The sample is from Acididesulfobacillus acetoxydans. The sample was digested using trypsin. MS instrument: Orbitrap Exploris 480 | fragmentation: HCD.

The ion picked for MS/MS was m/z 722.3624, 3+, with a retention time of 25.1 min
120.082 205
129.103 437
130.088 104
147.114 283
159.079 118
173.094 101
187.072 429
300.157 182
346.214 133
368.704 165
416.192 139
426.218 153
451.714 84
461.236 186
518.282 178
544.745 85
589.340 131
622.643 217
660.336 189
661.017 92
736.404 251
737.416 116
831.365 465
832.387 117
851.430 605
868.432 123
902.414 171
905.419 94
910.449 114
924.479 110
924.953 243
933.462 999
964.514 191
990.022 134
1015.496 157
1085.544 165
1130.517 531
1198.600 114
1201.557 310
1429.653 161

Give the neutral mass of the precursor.
With 1.00728 as the proton mass, (m/z − 1.00728) × 3 = 2164.065 Da.

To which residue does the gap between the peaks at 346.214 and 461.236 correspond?
It works out to 115.022, which fits aspartate (D) (residue mass 115.027).

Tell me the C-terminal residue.
K, lysine.

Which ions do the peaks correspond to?
y16++ = 933.462, y7 = 851.430, b10 = 1130.517, y1-H2O = 129.103, b2 = 187.072, b11 = 1201.557, y1 = 147.114, y6 = 736.404, y16-NH3++ = 924.953, y16+++ = 622.643, Imm-F = 120.082, y8 = 964.514, y17+++ = 660.336, y4 = 461.236, b3 = 300.157, y9++ = 518.282, y6++ = 368.704, b13 = 1429.653, b9 = 1015.496, y7++ = 426.218, y17++ = 990.022, y3 = 346.214, y5 = 589.340, b8 = 868.432, a2 = 159.079, b16++ = 910.449, y1-NH3 = 130.088

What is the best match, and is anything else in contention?
GEIPAREDFDALDFKDAQK
Est. probability: 99%